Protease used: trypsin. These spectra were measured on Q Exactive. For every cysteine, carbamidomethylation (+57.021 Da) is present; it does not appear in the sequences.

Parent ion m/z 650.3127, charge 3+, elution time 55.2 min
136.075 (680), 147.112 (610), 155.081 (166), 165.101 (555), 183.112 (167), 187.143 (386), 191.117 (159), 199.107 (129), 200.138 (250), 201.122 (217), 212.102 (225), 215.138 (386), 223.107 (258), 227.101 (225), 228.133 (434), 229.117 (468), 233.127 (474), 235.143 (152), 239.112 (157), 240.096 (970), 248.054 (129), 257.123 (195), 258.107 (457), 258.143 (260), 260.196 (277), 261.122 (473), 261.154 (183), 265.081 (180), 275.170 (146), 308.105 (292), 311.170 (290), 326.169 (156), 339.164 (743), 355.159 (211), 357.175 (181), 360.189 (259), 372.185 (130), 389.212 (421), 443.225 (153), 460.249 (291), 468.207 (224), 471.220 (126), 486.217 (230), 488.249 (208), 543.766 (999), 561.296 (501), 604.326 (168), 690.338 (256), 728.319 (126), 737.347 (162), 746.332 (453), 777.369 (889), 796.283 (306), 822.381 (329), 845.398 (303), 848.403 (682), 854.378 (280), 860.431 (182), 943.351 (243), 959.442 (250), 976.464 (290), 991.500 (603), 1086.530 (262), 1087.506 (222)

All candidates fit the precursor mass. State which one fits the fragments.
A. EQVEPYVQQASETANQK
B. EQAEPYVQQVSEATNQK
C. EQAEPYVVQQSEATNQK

Answer A: EQVEPYVQQASETANQK.

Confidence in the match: 0.99
Marked peaks: 147.112 y1 +K, 275.170 y2 +Q, 389.212 y3 +N, 460.249 y4 +A, 561.296 y5 +T, 690.338 y6 +E, 777.369 y7 +S, 848.403 y8 +A, 976.464 y9 +Q, 258.107 b2 +EQ, 357.175 b3 +V, 486.217 b4 +E, 746.332 b6 +PY, 845.398 b7 +V, 258.143 y2-NH3, 372.185 y3-NH3, 443.225 y4-NH3, 959.442 y9-NH3, 240.096 b2-H2O, 339.164 b3-H2O, 468.207 b4-H2O, 728.319 b6-H2O, 199.107 int(EP-CO), 200.138 int(QV-CO), 201.122 int(VE-CO), 227.101 int(EP), 228.133 int(QV), 229.117 int(VE), 233.127 int(PY-CO), 257.123 int(QQ), 261.122 int(PY), 326.169 int(VEP), 360.189 int(PYV), 488.249 int(PYVQ), 136.075 Y immonium